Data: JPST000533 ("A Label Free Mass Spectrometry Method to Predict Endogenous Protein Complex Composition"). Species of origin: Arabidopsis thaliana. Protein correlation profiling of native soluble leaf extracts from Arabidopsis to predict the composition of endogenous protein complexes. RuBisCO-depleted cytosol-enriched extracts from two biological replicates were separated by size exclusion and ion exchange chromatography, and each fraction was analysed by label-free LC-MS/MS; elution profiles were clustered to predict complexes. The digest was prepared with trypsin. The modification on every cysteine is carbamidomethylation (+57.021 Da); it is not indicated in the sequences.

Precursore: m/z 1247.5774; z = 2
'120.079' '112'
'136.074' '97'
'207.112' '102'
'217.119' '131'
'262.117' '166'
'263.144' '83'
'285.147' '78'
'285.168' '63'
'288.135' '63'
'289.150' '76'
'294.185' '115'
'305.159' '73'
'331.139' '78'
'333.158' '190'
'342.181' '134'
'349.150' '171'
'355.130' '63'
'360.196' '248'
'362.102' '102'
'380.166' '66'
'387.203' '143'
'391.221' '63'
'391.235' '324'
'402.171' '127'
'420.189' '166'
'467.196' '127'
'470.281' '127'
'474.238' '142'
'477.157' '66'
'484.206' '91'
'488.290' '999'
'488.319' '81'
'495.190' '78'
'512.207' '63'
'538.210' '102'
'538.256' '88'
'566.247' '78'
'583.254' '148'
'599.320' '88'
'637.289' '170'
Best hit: YSFNAVVTQQDMDDTYQPPFK
Confidence in the match: 0.90
Modified residues: none
Chemical formula: C112H160N26O37S
Calculated mass: 2493.1158 Da
Matched intensity: 56%
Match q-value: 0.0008
Stretches of unproven order: Y1-N4, V6-Q17, F20-K21
Explained peaks: 294.185 (y2+) | 391.235 (y3+) | 488.290 (y4+) | 512.207 (b4+) | 583.254 (b5+) | 470.281 (y4-H2O+) | 599.320 (y5-NH3+) | 380.166 (b3-H2O+) | 495.190 (b4-NH3+) | 331.139 (int(SFN-H2O)) | 333.158 (int(FNA)) | 342.181 (int(PPF)) | 349.150 (int(SFN)) | 362.102 (int(DMD)) | 420.189 (int(SFNA)) | 120.079 (imm(F)) | 136.074 (imm(Y))